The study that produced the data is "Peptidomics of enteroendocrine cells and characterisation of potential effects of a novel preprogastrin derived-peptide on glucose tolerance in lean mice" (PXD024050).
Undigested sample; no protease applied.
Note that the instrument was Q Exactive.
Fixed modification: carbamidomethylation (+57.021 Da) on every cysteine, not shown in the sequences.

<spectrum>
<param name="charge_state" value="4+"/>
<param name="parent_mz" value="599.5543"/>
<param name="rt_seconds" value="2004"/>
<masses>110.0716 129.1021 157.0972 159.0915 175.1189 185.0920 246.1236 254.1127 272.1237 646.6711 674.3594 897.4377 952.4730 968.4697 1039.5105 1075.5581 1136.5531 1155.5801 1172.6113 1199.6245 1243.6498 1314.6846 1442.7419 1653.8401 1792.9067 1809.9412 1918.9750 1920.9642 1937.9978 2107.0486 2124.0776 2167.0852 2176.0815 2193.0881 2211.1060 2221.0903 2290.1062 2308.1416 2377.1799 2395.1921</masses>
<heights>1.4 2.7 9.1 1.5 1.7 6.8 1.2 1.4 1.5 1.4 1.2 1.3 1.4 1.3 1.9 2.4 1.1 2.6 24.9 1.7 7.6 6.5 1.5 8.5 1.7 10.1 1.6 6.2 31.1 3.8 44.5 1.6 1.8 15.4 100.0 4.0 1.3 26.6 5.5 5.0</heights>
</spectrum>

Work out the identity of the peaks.
a2 (157.0972), immonium W (159.0915), y1 (175.1189), b2 (185.0920), b3-H2O (254.1127), b3 (272.1237), y18^3 (646.6711), y6 (674.3594), b18-H2O^2 (952.4730), y10 (1075.5581), y11-NH3 (1155.5801), y11 (1172.6113), y12 (1243.6498), y13 (1314.6846), y14 (1442.7419), y16 (1653.8401), y17-NH3 (1792.9067), y17 (1809.9412), y18-NH3 (1920.9642), y18 (1937.9978), y19-NH3 (2107.0486), y19 (2124.0776), y20-H2O (2193.0881), y20 (2211.1060), b21 (2221.0903), parent (2395.1921)

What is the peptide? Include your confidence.
SPSWQRPNQAAPSTGRISNNAR
Match probability: 0.99
Lower-ranked matches: none in contention

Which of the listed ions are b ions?
b2, b3 and b21.

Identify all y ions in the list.
y1, y6, y10, y11, y12, y13, y14, y16, y17, y18, y19 and y20.

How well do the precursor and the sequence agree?
The computed m/z is 599.5548; the error is therefore -0.8 ppm.

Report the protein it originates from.
PDZ and LIM domain protein 5 (Pdlim5, Q8CI51), residues 359 to 380.